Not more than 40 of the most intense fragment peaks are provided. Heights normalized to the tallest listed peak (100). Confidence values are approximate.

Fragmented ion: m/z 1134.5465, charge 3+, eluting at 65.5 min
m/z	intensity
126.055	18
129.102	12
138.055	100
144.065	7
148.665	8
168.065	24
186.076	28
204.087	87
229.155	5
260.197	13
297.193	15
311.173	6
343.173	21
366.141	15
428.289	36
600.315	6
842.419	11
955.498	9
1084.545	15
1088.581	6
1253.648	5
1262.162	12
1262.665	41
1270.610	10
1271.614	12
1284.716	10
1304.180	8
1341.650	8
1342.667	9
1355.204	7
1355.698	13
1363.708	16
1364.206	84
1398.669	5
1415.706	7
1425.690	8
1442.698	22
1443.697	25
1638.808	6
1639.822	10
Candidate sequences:
#1 RADGTVNQIEGEATPVNLTEPAKL, glycosylated (about 876 Da of glycan, composition uncertain), taking the precursor as the M+2 isotope peak 90%
Observed mass: 3400.618 Da
Matched peaks: 138.055 oxonium HexNAc fragment, 144.065 oxonium HexNAc fragment, 168.065 oxonium HexNAc-2H2O, 186.076 oxonium HexNAc-H2O, 204.087 oxonium HexNAc, 260.197 y2, 297.193 internal PAK, 311.173 internal PVN, 343.173 b3, 366.141 oxonium HexHexNAc, 428.289 y4, 600.315 b6, 842.419 b8, 955.498 b9, 1084.545 b10, 1262.162 Y0++, 1270.610 b12, 1271.614 b12 isotope, 1341.650 b13, 1363.708 Y1++, 1442.698 b14, 1443.697 b14 isotope, 1638.808 b16, 1639.822 b16 isotope

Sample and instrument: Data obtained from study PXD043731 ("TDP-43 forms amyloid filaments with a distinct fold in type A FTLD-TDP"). Organism(s): Homo sapiens. Peptides were generated by digestion with chymotrypsin. Mass spectrometer: Orbitrap Eclipse. Fragmentation method: HCD.